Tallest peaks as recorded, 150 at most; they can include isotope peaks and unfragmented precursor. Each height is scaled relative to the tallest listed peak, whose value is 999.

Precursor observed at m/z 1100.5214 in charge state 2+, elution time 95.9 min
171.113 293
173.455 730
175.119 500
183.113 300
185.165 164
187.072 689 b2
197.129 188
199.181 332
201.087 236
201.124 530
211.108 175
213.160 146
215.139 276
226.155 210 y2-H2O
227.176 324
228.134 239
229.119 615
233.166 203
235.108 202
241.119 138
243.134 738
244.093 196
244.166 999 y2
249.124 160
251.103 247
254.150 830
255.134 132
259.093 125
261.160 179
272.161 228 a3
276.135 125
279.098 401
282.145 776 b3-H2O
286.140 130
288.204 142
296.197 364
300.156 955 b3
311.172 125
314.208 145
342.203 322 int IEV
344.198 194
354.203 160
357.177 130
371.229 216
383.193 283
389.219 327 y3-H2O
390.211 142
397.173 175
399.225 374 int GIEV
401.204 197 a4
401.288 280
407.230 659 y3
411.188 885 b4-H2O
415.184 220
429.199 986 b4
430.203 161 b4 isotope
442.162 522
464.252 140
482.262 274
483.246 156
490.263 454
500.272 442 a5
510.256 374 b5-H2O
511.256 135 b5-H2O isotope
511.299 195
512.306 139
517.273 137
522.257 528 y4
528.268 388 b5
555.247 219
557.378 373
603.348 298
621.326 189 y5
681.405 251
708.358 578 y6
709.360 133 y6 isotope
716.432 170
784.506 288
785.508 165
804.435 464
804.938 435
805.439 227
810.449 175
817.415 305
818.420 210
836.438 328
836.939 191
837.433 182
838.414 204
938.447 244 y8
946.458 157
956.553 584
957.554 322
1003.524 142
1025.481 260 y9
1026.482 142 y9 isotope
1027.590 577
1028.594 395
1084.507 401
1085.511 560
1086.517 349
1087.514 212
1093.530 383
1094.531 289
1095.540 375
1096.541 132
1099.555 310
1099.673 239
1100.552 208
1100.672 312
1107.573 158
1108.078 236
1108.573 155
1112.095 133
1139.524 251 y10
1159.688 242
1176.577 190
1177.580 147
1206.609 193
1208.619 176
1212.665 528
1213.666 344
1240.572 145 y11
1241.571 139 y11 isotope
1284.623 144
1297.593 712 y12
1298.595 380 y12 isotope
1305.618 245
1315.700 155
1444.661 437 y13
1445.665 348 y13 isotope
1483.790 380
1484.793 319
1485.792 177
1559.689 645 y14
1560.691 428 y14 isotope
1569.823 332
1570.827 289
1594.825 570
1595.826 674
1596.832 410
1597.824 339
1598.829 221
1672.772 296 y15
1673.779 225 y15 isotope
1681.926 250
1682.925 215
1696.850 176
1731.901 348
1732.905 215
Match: EGIEVIDFGTNSTESVDYPK [very high]
Mods: none
Error: +2.9 ppm
Bonds covered: 16 of 19
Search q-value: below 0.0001
Organism: Fusobacterium nucleatum
Neutral mass: 2199.028 Da
Order not shown by the fragments: E1-G2, T13-E14, P19-K20

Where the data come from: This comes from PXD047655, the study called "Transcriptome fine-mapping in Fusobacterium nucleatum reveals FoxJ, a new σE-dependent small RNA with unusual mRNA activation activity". Origin (species): Fusobacterium nucleatum subsp. nucleatum ATCC 23726. Sample details: strain: ATCC 23726; material: cells; genome: NZ_CP028109.1. Proteins were subjected to digestion with trypsin. Mass spectrometer: Orbitrap Fusion. Fragmentation method: HCD.